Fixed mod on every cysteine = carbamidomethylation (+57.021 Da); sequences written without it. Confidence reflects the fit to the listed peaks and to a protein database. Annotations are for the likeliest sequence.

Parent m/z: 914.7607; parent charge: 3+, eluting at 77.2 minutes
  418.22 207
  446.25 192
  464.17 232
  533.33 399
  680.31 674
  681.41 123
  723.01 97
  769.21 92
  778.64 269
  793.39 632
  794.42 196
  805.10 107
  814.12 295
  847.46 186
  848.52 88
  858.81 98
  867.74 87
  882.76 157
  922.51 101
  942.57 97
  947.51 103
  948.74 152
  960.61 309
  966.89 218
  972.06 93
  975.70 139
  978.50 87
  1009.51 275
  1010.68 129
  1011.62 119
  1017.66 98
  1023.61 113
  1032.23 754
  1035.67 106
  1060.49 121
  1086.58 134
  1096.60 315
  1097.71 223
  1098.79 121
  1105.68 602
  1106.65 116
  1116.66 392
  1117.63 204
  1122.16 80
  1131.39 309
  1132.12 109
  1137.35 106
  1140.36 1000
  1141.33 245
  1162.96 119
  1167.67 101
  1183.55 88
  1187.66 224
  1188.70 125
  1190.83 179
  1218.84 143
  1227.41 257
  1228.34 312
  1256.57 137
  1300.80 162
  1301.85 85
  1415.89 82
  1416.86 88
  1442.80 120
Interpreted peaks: 418.22 -> y4; 533.33 -> y5 +D; 680.31 -> y6 +F; 793.39 -> y7 +L; 922.51 -> y8 +E; 1009.51 -> y9 +S; 1096.60 -> y10 +S; 1167.67 -> y11 +A; 778.64 -> y14^2+ +LDC; 814.12 -> y15^2+ +A; 948.74 -> y18^2+ +IGV; 1140.36 -> y22^2+; 1190.83 -> y23^2+ +T; 464.17 -> b5; 847.46 -> b9; 960.61 -> b10 +I; 1017.66 -> b11 +G; 1116.66 -> b12 +V; 1187.66 -> b13 +A; 1415.89 -> b15 +LD; 867.74 -> b18^2+ +CAS; 975.70 -> b20^2+ +SE; 1032.23 -> b21^2+ +L; 1105.68 -> b22^2+ +F; 446.25 -> b5-18; 942.57 -> b10-18; 1218.84 -> b24-18^2+; 1300.80 -> y25^2+ or b14; 681.41 -> y6 iso1; 794.42 -> y7 iso1; 848.52 -> b9 iso1; 1010.68 -> y9 iso1; 1097.71 -> y10 iso1; 1117.63 -> b12 iso1; 1188.70 -> b13 iso1; 1416.86 -> b15 iso1
Likeliest peptide: AAGYTPGTQIGVALDCASSELFDEGGR - 0.99
Monoisotopic mass: 2741.2603 Da | Error: -0.0 ppm | Intensity explained: 71% | Bonds covered: 16 of 26

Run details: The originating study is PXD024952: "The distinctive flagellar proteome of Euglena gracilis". In terms of species, the sample is from Euglena gracilis. Recorded for this sample: strain: Z1; medium: Hutner's medium; material: flagellar fraction. The digestion used trypsin. Fragmentation: CID; instrument: LTQ Orbitrap Velos. MS2 resolution: low (0.5 m/z tolerance).